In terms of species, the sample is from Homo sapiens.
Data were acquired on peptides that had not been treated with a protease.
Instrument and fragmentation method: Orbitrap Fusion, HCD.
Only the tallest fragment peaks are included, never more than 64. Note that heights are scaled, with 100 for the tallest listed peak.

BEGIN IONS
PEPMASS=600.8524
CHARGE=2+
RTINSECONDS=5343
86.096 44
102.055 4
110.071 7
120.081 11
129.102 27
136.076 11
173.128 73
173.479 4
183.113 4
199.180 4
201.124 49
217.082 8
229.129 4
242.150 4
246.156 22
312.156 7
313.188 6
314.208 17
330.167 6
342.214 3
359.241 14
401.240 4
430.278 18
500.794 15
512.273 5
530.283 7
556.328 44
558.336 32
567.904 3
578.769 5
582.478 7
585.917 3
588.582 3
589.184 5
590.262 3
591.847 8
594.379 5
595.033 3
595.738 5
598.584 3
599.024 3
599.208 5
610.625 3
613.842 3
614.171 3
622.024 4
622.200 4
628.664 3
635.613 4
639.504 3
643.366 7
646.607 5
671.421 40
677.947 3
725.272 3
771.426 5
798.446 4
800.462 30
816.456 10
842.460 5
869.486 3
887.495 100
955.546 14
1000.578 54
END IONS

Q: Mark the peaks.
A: 246.16 y2+ +RA; 359.24 y3+ +L; 430.28 y4+ +A; 558.34 y5+ +Q; 671.42 y6+ +I; 800.46 y7+ +E; 887.50 y8+ +S; 1000.58 y9+ +L; 500.79 y9++; 201.12 b2+ +SL; 314.21 b3+ +L; 401.24 b4+ +S; 530.28 b5+ +E; 643.37 b6+ +I; 771.43 b7+ +Q; 842.46 b8+ +A; 955.55 b9+ +L; 556.33 b10++ +R; 229.13 y2-NH3+; 342.21 y3-NH3+; 869.49 y8-H2O+; 183.11 b2-H2O+; 512.27 b5-H2O+; 173.13 a2+; 591.85 p-H2O++; 217.08 int(SE); 242.15 int(IQ); 312.16 int(LSE-H2O); 313.19 int(IQA); 330.17 int(LSE); 86.10 Imm-L/I; 102.06 Imm-E

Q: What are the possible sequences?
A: SLLSEIQALRA
Confidence in the match: confident

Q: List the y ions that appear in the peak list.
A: y2, y3, y4, y5, y6, y7, y8 and y9.

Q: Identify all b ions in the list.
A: b2, b3, b4, b5, b6, b7, b8, b9 and b10.

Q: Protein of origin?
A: Pericentrin (PCNT, O95613), residues 2516 to 2526.

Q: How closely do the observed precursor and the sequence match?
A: Theory gives m/z 600.8510; the error is then +2.4 ppm.